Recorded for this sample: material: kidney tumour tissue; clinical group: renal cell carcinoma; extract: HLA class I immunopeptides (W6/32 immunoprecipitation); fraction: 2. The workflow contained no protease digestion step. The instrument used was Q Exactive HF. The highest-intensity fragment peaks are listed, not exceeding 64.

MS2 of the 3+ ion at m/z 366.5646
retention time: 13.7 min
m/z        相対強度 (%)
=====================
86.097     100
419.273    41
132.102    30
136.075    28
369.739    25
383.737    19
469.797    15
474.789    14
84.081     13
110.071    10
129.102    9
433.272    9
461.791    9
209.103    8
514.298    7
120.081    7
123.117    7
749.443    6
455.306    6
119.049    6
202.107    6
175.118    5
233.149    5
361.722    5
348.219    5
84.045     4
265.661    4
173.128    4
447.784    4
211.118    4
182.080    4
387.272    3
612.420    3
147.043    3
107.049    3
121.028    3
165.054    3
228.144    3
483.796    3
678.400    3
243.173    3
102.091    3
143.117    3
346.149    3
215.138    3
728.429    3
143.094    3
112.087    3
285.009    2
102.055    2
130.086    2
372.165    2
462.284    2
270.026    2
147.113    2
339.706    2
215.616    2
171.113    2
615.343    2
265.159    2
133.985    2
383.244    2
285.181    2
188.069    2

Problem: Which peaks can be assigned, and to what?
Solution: 86.097 -> L/I immonium, 112.087 -> R-17 immonium, 132.102 -> y1, 143.117 -> internal AV-28, 171.113 -> internal AV, 211.118 -> b2-17, 215.138 -> y2-18, 228.144 -> b2, 233.149 -> y2, 339.706 -> b6-17(2+), 348.219 -> b6(2+), 383.737 -> b7(2+), 433.272 -> b8(2+), 474.789 -> b9-18(2+), 483.796 -> b9(2+), 678.400 -> b6-17, 749.443 -> b7-17

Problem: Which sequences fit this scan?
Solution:
1) ARIRPTAVTL - confident, 99%